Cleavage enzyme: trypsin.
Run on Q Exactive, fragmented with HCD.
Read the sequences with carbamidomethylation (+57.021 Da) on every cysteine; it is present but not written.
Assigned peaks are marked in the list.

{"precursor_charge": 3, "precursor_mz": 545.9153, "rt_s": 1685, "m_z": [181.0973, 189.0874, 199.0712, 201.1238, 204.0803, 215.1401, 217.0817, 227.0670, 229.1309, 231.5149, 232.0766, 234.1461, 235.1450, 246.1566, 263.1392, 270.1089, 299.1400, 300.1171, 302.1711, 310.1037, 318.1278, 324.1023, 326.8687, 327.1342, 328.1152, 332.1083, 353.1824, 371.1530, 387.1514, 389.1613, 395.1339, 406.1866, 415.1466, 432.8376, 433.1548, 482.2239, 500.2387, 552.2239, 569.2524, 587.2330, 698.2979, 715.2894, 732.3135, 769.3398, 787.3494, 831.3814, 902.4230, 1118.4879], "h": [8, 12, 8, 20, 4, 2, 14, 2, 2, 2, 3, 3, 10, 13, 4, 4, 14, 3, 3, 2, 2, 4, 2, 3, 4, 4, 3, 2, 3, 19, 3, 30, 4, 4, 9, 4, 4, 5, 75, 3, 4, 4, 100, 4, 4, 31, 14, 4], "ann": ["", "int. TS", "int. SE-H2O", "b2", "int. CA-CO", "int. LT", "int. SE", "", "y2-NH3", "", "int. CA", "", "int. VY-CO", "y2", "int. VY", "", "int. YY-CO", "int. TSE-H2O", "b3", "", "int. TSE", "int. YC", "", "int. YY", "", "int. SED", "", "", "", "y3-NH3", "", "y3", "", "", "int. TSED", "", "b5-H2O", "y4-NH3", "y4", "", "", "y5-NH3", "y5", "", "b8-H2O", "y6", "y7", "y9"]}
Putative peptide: SLTSEDTAVYYCAR
Posterior probability: 0.99
Chemical formula: C69H106N18O26S
Error: -0.3 ppm
Intensity explained: 87%
Backbone bonds with an ion: 9 of 13
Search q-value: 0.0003
Measured neutral mass: 1634.724 Da